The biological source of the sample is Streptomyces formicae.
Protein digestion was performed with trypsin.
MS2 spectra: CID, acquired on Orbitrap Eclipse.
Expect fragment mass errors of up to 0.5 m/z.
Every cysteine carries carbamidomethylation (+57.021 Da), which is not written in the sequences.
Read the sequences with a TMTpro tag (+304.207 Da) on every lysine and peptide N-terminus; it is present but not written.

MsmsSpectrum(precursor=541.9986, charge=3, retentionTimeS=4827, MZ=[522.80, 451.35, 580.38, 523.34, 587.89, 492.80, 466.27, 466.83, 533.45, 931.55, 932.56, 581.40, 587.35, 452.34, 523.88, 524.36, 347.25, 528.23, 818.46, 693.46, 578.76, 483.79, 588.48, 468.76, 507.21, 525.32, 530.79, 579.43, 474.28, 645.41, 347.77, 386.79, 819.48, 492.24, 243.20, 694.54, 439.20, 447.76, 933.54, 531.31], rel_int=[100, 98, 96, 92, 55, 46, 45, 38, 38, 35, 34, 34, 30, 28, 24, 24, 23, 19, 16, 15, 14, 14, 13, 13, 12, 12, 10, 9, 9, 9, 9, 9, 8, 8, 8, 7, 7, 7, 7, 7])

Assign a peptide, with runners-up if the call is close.
LVDEGLLEK - very high

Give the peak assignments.
- 451.35: y1+
- 580.38: y2+
- 693.46: y3+
- 347.25: y3++
- 818.46: b5+
- 931.55: b6+
- 466.27: b6++
- 522.80: b7++
- 587.35: b8++
- 452.34: y1+ isotope
- 581.40: y2+ isotope
- 694.54: y3+ isotope
- 819.48: b5+ isotope

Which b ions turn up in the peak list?
b5, b6, b7 and b8.

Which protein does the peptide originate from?
Transcriptional regulator, HxlR family (KY5_0456c, A0A291Q1V9), residues 44 to 52.

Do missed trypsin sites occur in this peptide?
No missed sites.

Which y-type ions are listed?
y1, y2 and y3.